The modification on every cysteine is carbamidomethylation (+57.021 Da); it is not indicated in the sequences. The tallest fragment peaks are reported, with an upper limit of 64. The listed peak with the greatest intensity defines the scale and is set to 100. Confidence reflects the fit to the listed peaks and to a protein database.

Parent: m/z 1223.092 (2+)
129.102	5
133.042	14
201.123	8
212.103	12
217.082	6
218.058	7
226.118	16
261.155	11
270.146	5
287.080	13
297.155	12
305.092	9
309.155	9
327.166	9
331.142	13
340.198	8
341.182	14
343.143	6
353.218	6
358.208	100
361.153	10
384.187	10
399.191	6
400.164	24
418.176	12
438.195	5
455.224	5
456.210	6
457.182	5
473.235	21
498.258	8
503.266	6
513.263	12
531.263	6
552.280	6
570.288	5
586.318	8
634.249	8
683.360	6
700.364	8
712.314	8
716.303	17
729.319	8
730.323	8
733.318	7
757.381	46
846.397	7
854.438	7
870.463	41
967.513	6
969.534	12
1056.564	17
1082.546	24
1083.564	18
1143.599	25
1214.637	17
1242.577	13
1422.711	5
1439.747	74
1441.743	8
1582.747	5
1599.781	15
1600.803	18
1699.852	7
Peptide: IGCSLSEVCPQASSVLGNLDPNK
Probability correct: 99%
What each peak is: 261.155 -> y2 | 358.208 -> y3 | 473.235 -> y4 | 586.318 -> y5 | 700.364 -> y6 | 757.381 -> y7 | 870.463 -> y8 | 969.534 -> y9 | 1056.564 -> y10 | 1143.599 -> y11 | 1214.637 -> y12 | 1439.747 -> y14 | 1599.781 -> y15 | 331.142 -> b3 | 418.176 -> b4 | 531.263 -> b5 | 846.397 -> b8 | 129.102 -> y1-H2O | 340.198 -> y3-H2O | 341.182 -> y3-NH3 | 455.224 -> y4-H2O | 456.210 -> y4-NH3 | 1422.711 -> y14-NH3 | 1582.747 -> y15-NH3 | 400.164 -> b4-H2O | 729.319 -> b7-H2O | 503.266 -> a5 | 201.123 -> int(SL) | 212.103 -> int(PN) | 217.082 -> int(SE) | 218.058 -> int(GC) | 226.118 -> int(PQ) | 287.080 -> int(GCS-H2O) | 297.155 -> int(PQA) | 305.092 -> int(GCS) | 343.143 -> int(CSL-H2O) | 361.153 -> int(CSL) | 384.187 -> int(PQAS) | 457.182 -> int(CPQA) | 570.288 -> int(PQASSV) | 133.042 -> imm. C(cam)

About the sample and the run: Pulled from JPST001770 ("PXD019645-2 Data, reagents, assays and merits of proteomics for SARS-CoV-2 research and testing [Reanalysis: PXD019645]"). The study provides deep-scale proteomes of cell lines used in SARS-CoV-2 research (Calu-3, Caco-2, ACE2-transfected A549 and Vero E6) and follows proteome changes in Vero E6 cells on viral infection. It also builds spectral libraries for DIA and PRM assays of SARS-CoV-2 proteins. Digestion was done with trypsin. The mass spectrometer was Orbitrap Fusion Lumos.